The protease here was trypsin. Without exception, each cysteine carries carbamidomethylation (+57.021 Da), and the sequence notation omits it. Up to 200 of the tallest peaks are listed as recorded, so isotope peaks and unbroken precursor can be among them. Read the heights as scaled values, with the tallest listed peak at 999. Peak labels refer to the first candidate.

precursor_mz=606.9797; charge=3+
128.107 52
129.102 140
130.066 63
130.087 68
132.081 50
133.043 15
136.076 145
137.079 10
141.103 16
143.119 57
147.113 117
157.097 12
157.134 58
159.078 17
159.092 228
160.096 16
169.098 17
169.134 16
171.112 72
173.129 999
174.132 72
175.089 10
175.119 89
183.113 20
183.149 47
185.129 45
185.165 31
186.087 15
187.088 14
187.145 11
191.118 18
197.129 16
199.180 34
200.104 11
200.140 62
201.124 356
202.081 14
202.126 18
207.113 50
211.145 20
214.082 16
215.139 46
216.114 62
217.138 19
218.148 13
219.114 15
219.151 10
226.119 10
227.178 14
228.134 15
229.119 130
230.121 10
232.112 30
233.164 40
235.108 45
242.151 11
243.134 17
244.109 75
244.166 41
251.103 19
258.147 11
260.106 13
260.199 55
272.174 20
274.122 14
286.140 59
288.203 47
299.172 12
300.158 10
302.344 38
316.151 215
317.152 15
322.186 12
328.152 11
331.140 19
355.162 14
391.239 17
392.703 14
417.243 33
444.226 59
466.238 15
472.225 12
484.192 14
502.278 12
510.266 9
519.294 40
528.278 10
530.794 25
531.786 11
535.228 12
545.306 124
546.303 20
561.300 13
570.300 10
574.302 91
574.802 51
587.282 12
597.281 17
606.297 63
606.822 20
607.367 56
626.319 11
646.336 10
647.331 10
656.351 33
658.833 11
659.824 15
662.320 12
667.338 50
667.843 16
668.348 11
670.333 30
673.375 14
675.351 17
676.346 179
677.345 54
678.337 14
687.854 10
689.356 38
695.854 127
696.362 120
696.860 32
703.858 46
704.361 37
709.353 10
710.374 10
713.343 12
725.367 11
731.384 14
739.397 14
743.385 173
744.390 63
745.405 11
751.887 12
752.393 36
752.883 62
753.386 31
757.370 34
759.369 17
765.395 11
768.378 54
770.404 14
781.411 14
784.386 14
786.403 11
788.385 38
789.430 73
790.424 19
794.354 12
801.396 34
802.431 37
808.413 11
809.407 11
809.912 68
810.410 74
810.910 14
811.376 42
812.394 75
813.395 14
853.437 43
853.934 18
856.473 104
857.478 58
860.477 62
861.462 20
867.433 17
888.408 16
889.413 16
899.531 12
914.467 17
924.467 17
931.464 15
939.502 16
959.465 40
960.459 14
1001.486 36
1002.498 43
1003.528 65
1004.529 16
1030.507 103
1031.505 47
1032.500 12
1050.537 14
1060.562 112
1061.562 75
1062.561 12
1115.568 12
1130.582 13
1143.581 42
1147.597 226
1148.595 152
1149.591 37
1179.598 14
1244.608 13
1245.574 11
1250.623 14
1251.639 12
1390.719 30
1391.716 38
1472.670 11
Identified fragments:
y1 +K 147.11
y2 +L 260.20
y3 +M 391.24
y4 +Q 519.29
y5 +H 656.35
y6 +S 743.39
y7 +I 856.47
y8 +F 1003.53
y8^2+ 502.28
y9 +G 1060.56
y9^2+ 530.79
y10 +S 1147.60
y10^2+ 574.30
y11^2+ +W 667.34
y12^2+ +G 695.85
y13^2+ +L 752.39
y14^2+ +D 809.91
b2 +SI 201.12
b3 +D 316.15
b7 759.37
y1-18 129.10
y1-17 130.09
y6-18 725.37
y10-17 1130.58
y11-17^2+ 658.83
y14-17^2+ 801.40
b2-18 183.11
a2 173.13
int. LG-28 143.12
int. LG 171.11
int. GW-28 216.11
int. ID 229.12
int. QM-28 232.11
int. GW 244.11
int. QM 260.11
int. WS 274.12
int. DLG 286.14
int. GWS 331.14
int. LGWS 444.23
int. ISHQ 466.24
imm(W) 159.09
imm(W) 13C 160.10
a2 13C 174.13
b2 13C 202.13
int. ID 13C 230.12
b3 13C 317.15
y10^2+ 13C 574.80
y11^2+ 13C 667.84
y11^2+ 13C2 668.35
y12^2+ 13C 696.36
y12^2+ 13C2 696.86
y6 13C 744.39
y14^2+ 13C 810.41
y14^2+ 13C2 810.91
y7 13C 857.48
y8 13C 1004.53
y9 13C 1061.56
y9 13C2 1062.56
y10 13C 1148.60
y10 13C2 1149.59
Leading candidate: SIDLGWSGFISHQMLK
Probability correct: 0.99
Backbone bonds with an ion: 14 of 15
Source protein: Meprin A subunit alpha (MEP1A, Q16819)
Protein's organism: Homo sapiens
Residues the ladder does not order: S1-I2